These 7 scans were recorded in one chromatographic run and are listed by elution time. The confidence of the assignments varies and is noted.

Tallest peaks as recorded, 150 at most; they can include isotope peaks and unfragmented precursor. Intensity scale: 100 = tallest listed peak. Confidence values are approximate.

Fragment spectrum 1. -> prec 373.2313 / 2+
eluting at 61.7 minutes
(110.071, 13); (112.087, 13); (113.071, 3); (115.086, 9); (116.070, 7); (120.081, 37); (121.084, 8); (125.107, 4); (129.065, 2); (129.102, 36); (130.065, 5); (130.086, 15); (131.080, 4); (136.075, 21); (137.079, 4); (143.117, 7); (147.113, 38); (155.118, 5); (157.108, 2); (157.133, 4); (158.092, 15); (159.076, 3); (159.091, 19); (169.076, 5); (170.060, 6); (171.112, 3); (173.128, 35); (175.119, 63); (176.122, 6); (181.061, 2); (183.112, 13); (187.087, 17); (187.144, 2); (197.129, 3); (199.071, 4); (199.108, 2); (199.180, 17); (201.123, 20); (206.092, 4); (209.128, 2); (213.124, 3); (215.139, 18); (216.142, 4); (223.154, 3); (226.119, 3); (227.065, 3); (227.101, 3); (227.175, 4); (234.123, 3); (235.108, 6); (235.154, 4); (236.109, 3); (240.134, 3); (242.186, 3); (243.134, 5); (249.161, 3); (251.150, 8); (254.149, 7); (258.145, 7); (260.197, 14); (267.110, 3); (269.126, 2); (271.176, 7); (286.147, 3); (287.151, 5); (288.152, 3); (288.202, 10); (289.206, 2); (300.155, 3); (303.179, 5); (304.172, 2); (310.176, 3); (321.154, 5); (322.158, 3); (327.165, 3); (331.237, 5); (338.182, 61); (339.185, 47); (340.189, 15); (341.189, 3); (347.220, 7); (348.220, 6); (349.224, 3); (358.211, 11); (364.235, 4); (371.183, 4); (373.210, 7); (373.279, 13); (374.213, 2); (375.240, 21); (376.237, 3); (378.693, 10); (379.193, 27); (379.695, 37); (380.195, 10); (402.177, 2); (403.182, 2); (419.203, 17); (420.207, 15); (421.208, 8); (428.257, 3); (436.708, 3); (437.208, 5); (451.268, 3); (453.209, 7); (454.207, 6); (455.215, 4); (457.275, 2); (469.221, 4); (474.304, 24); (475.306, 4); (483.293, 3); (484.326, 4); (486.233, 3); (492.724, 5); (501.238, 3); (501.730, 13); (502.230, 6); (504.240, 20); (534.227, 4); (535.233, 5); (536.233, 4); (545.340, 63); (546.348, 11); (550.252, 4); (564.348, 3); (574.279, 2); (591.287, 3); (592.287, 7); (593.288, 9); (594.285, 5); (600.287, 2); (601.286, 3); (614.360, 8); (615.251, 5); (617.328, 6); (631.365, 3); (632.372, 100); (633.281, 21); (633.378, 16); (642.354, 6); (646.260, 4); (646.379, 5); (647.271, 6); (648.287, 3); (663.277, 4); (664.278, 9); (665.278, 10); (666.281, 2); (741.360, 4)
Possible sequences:
#1 LSAVSLR (probable)
Peak identities: 632.372: y6, 545.340: y5, 175.119: y1, 173.128: a2, 474.304: y4, 201.123: b2, 633.378: y6 isotope, 158.092: y1-NH3, 112.087: immonium R-NH3, 183.112: b2-H2O, 546.348: y5 isotope, 358.211: y3-NH3, 288.202: y2, 614.360: y6-H2O, 271.176: y2-NH3, 258.145: SAV internal, 254.149: b3-H2O, 176.122: y1 isotope, 475.306: y4 isotope, 240.134: SAV-H2O internal, 157.108: y1-H2O, 457.275: y4-NH3, 289.206: y2 isotope

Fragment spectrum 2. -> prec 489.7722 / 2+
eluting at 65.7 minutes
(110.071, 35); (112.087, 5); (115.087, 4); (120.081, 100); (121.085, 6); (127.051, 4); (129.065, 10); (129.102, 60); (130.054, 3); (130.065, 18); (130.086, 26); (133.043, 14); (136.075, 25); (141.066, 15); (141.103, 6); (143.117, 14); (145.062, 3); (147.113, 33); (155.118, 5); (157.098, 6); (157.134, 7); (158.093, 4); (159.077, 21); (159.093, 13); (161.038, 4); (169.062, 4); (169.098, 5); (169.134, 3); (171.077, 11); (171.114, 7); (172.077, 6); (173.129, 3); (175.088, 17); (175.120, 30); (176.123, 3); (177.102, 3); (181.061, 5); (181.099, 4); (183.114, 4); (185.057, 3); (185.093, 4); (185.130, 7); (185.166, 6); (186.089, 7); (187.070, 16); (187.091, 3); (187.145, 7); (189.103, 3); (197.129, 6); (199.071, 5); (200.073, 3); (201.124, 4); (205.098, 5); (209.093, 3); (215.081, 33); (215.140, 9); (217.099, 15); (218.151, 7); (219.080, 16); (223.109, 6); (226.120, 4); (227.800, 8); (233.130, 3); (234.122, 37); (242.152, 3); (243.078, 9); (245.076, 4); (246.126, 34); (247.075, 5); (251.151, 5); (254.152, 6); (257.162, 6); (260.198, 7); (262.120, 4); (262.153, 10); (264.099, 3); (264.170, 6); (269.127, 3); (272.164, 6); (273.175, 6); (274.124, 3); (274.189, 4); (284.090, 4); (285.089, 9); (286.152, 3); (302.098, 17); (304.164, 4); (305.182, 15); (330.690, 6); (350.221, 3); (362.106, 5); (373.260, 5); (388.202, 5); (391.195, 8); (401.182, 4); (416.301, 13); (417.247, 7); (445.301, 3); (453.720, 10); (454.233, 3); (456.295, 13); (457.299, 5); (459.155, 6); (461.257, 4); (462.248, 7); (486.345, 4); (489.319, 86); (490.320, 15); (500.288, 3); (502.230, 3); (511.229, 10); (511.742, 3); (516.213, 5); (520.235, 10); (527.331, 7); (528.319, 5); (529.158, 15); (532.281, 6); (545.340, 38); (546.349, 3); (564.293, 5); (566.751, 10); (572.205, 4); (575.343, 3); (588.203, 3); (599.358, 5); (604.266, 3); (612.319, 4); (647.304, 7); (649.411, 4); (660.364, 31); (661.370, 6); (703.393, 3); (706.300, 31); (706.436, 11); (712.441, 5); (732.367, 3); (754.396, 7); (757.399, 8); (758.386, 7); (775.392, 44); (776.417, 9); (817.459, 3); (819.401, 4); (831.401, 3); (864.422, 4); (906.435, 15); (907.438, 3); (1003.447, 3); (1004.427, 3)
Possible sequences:
#1 GSQGYLVVR (probable)
Peak identities: 175.120: y1, 136.075: immonium Y, 706.436: y6, 257.162: y2-NH3, 112.087: immonium R-NH3, 373.260: y3, 274.189: y2, 649.411: y5, 486.345: y4, 127.051: b2-H2O, 461.257: y8²⁺, 158.093: y1-NH3, 145.062: b2, 176.123: y1 isotope, 817.459: y7-NH3

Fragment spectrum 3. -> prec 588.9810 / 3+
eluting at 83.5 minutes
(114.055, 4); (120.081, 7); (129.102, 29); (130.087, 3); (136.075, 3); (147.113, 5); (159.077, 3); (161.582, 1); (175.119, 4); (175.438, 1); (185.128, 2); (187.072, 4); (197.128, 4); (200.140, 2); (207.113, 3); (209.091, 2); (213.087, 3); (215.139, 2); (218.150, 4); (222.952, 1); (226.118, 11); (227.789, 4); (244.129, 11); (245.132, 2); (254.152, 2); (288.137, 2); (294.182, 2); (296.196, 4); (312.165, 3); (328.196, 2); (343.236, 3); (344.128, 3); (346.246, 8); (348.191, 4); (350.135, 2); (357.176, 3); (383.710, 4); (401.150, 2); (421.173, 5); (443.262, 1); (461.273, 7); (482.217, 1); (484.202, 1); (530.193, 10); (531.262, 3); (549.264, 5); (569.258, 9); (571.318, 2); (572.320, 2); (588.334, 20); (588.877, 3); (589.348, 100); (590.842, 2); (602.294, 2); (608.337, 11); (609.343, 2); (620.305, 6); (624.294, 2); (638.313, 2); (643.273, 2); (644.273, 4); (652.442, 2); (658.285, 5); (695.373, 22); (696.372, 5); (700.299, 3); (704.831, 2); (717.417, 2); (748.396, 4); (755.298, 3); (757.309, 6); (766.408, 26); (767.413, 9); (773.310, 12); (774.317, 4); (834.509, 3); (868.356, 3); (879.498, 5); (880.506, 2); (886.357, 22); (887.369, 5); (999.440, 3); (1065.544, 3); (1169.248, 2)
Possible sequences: unassigned

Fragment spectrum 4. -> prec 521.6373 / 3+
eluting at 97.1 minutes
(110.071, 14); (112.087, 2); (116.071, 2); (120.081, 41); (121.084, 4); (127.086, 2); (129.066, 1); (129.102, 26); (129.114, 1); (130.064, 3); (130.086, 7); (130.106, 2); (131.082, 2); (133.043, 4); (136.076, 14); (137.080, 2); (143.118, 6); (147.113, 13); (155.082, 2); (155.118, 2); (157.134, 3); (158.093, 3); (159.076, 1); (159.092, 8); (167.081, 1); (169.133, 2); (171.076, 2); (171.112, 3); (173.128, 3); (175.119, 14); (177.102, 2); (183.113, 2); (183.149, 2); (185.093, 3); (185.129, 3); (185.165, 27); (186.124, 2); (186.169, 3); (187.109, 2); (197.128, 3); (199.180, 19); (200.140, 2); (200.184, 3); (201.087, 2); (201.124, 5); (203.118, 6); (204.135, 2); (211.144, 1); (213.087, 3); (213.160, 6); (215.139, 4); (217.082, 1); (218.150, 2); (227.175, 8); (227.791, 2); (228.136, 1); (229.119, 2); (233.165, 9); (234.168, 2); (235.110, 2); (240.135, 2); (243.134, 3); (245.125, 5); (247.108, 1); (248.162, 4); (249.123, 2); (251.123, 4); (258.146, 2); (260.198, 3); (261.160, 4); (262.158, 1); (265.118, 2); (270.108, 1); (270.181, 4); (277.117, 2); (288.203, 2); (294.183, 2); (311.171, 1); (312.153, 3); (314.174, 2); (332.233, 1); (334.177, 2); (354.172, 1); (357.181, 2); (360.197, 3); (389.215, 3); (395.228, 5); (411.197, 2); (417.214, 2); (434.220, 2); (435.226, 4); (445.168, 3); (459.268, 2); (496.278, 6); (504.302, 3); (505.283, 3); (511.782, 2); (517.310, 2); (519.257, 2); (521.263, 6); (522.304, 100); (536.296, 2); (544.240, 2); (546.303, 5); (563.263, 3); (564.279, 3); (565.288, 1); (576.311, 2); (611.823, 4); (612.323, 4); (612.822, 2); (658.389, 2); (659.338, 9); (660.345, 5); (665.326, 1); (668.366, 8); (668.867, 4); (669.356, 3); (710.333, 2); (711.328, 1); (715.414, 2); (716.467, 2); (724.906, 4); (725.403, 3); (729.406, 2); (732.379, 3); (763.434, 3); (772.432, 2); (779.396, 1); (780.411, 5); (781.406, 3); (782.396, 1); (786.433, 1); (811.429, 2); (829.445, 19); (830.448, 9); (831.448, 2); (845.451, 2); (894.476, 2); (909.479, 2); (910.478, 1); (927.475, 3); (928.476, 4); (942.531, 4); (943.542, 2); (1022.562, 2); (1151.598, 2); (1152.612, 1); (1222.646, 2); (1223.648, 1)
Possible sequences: unassigned
A peptide near this m/z would explain some peaks: VLGIYTFTK, charge 2, m/z 521.30; its peaks: 147.113: y1, 213.160: b2, 248.162: y2, 270.181: b3, 395.228: y3, 496.278: y4, 659.338: y5, 829.445: y7, 942.531: y8

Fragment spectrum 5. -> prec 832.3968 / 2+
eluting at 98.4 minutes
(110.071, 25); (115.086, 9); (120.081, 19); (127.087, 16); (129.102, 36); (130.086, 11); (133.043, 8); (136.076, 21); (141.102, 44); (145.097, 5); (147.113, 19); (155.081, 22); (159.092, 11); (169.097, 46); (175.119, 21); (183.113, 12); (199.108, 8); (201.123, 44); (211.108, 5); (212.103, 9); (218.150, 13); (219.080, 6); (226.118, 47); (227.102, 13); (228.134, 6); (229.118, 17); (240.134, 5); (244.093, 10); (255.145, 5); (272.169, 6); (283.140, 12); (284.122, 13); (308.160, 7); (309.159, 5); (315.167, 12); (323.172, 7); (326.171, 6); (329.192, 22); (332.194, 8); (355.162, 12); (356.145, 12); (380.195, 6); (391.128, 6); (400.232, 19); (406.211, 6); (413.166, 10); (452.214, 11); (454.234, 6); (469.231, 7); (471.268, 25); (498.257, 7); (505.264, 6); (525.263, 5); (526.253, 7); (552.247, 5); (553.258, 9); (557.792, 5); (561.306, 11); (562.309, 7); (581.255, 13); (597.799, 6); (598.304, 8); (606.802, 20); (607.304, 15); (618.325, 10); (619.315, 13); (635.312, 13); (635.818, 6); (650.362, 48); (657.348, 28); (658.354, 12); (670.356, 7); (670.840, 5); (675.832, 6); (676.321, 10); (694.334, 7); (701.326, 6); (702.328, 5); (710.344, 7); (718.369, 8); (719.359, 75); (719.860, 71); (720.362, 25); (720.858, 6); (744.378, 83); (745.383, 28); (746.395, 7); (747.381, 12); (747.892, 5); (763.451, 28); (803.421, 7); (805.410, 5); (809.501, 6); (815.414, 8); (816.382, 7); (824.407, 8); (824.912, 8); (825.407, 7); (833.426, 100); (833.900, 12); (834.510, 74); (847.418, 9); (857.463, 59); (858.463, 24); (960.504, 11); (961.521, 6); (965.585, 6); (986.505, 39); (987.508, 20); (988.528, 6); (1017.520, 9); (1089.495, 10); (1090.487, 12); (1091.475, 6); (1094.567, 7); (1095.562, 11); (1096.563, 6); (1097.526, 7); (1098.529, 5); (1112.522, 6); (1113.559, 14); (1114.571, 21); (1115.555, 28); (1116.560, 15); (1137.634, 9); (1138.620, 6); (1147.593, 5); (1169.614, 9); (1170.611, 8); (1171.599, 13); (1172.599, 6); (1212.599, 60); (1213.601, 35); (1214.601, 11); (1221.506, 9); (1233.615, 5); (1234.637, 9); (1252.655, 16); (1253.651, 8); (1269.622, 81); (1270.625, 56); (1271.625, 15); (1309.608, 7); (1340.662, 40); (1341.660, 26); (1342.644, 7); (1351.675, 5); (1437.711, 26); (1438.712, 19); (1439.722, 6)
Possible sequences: no reliable match

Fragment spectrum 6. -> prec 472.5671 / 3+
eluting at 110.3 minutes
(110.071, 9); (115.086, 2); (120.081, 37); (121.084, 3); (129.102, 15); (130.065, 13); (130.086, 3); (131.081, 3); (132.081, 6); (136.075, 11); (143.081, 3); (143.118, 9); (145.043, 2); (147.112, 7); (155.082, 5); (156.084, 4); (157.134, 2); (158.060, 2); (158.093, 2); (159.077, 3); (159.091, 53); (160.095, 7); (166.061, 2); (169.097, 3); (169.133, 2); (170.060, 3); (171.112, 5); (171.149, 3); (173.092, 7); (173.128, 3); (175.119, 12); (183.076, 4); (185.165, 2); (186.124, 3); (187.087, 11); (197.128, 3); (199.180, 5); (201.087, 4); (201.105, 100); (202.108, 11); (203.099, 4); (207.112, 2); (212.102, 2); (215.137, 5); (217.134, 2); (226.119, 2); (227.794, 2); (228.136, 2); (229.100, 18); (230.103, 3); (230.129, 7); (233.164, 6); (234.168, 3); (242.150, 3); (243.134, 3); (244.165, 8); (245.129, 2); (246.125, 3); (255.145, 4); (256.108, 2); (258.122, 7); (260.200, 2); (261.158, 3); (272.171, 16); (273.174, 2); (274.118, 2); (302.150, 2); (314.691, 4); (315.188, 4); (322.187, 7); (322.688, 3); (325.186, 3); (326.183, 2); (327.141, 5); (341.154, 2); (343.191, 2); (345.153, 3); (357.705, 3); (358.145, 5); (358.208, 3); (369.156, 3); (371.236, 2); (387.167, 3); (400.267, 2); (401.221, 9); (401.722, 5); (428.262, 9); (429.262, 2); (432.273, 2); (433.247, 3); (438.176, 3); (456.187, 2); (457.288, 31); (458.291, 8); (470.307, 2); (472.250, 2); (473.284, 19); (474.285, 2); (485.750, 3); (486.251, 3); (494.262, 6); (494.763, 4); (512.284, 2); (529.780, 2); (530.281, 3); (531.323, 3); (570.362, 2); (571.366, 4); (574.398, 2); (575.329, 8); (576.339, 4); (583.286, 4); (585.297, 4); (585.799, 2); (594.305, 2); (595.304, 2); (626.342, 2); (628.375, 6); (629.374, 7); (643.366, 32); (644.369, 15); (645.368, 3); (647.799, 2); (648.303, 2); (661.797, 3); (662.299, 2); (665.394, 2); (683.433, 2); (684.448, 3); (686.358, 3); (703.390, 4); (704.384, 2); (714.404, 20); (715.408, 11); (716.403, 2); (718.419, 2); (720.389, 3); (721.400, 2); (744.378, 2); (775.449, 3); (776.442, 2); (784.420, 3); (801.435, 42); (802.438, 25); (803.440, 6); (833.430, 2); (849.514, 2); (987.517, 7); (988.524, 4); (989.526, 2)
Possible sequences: not identified

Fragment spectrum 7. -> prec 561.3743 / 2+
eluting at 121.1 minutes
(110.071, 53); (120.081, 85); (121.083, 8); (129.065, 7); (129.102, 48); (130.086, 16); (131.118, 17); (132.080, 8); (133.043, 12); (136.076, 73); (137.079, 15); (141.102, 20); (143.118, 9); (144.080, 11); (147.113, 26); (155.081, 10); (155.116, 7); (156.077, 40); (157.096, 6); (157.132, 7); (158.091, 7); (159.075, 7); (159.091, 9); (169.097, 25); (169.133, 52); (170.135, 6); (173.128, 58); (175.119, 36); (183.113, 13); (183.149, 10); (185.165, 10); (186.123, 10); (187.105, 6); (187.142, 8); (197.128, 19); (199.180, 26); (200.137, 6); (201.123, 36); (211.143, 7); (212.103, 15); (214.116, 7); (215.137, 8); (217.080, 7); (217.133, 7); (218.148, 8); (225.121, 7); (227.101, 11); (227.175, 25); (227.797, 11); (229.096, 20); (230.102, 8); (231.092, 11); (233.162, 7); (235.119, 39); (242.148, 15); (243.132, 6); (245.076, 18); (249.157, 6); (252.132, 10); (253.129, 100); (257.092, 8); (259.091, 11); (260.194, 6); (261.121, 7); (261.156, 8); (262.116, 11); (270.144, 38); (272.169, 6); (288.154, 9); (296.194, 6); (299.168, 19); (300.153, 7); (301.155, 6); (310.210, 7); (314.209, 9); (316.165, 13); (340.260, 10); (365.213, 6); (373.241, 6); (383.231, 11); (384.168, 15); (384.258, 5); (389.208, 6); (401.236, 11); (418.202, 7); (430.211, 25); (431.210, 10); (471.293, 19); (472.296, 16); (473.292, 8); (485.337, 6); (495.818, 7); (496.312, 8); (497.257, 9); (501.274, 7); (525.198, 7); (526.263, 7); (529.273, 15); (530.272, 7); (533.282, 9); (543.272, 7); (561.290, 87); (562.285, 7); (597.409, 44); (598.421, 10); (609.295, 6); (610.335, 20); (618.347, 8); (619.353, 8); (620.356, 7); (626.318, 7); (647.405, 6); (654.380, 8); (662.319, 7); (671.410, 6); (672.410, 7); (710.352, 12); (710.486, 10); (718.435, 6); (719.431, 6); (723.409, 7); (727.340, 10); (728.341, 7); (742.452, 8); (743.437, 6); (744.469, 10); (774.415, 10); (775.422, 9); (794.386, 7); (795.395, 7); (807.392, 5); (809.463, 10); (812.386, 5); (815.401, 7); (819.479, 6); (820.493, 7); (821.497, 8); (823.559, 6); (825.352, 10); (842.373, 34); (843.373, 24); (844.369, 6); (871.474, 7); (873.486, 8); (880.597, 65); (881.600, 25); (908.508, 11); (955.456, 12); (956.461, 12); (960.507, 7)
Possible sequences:
#1 IQGLIPVLLR (favoured)
Peak identities: 880.597: y8, 597.409: y5, 175.119: y1, 881.600: y8 isotope, 299.168: b3, 242.148: b2, 710.486: y6, 496.312: y9-NH3²⁺, 225.121: b2-NH3, 158.091: y1-NH3, 823.559: y7, 384.258: y3-NH3

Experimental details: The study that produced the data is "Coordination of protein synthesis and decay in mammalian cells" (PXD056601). The sample derives from Mus musculus. Peptides were produced with trypsin as the protease. Spectra were acquired by HCD fragmentation; the instrument was Orbitrap Exploris 480.